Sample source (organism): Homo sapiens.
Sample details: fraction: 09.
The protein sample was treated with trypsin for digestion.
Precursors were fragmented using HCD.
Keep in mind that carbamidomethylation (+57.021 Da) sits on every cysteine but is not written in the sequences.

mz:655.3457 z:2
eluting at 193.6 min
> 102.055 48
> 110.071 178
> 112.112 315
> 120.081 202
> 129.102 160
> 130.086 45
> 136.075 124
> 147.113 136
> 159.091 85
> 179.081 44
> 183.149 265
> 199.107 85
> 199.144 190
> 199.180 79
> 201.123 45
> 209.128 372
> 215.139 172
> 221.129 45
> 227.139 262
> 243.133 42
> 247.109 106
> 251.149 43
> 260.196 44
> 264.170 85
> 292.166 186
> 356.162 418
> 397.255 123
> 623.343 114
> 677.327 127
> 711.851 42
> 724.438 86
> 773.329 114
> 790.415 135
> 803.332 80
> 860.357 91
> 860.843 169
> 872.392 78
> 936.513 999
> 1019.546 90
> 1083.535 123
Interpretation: (+42.01)-ISMPDVDLHLK
Confidence: 0.99
Matched intensity: 41%; Bond coverage: 6 of 10; From protein: Neuroblast differentiation-associated protein AHNAK (AHNAK, Q09666); Taxon: Homo sapiens; Observed mass: 1308.677 Da
Fragment matches: 936.513 is y8; 356.162 is b3-H2O; 110.071 is immonium H; 215.139 is a2; 129.102 is y1-H2O; 147.113 is y1; 677.327 is int PDVDLH; 397.255 is y3; 724.438 is y6; 130.086 is y1-NH3; 260.196 is y2; 243.133 is b2